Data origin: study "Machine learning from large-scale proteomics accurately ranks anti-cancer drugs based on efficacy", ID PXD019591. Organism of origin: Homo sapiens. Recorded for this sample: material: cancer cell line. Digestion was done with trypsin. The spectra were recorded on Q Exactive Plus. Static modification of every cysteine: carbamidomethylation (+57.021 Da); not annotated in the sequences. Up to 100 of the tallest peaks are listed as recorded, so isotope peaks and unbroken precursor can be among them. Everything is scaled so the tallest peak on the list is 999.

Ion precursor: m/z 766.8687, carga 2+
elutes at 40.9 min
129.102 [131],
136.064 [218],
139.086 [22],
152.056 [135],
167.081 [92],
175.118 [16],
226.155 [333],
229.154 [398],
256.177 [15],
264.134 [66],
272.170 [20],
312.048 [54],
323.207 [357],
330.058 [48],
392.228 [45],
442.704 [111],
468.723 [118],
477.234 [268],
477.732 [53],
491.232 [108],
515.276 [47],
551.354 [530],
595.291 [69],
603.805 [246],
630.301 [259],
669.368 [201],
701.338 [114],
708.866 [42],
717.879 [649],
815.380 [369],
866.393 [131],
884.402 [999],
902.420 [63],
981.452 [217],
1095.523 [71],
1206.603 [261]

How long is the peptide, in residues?
It contains 14 residues.

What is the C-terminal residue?
That is leucine or isoleucine (L/I).

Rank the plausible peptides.
RVGMADANS(ph)PPKPL - 0.99

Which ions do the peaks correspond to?
226.155 int PK, 229.154 y2, 256.177 b2, 323.207 int PPK, 442.704 b9-H3PO4++, 491.232 b10-H3PO4++, 515.276 b5, 551.354 y5, 603.805 b12-H3PO4++, 630.301 b6, 701.338 b7, 717.879 prec-H3PO4++, 815.380 b8, 884.402 b9-H3PO4, 981.452 b10-H3PO4, 1206.603 b12-H3PO4

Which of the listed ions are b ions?
b2, b5, b6, b7 and b8.

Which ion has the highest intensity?
The annotation at m/z 884.402 is b9-H3PO4, which stands for the first 9 residues (RVGMADANS), charge 1+ after loss of phosphoric acid.

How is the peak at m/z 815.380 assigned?
The annotation at m/z 815.380 is b8, which stands for the first 8 residues (RVGMADAN), charge 1+.